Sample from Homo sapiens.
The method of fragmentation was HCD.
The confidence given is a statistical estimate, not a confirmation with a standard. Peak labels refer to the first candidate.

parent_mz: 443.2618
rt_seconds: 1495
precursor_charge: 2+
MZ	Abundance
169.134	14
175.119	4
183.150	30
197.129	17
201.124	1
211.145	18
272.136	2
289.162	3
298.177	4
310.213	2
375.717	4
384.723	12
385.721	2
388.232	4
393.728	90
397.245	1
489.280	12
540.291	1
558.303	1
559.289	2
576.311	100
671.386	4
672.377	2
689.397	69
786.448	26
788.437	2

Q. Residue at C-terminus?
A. Arginine [R].

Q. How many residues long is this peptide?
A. Number of residues: 8.

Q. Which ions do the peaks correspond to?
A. 175.119 (y1 +R), 289.162 (y2 +N), 388.232 (y3 +V), 489.280 (y4 +T), 576.311 (y5 +S), 689.397 (y6 +L), 786.448 (y7 +P), 393.728 (y7^2), 197.129 (b2 +VP), 310.213 (b3 +L), 397.245 (b4 +S), 272.136 (y2-NH3), 558.303 (y5-H2O), 559.289 (y5-NH3), 671.386 (y6-H2O), 384.723 (y7-H2O^2), 169.134 (a2), 183.150 (int. PL-CO), 201.124 (int. LS), 211.145 (int. PL), 298.177 (int. PLS)

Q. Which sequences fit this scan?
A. VPLSTVNR [99%]

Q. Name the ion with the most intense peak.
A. That peak, m/z 576.311, is y5: the last 5 residues (STVNR), charge 1+.

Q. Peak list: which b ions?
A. b2, b3 and b4.

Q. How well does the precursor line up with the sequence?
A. That is an error of +1.2 ppm, since the calculated m/z is 443.2613.

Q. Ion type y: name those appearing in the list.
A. y1, y2, y3, y4, y5, y6 and y7.